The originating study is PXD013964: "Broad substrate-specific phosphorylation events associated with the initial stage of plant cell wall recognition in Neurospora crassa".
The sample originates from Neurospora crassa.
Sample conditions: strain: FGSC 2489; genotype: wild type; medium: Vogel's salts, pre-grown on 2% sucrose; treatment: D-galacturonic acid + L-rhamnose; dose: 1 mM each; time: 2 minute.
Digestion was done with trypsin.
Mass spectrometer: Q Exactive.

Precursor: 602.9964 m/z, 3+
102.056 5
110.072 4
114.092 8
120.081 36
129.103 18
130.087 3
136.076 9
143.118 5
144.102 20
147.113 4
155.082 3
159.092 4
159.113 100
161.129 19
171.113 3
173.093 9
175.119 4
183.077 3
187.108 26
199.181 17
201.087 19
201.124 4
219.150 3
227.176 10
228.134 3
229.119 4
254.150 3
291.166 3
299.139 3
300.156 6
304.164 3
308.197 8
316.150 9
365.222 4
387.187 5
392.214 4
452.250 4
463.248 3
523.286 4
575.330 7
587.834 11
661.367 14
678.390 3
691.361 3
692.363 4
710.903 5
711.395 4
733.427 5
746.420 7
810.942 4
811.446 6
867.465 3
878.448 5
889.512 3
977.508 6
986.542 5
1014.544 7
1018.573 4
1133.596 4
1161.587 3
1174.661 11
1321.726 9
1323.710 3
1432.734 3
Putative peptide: unknown
Observed mass: 1805.967 Da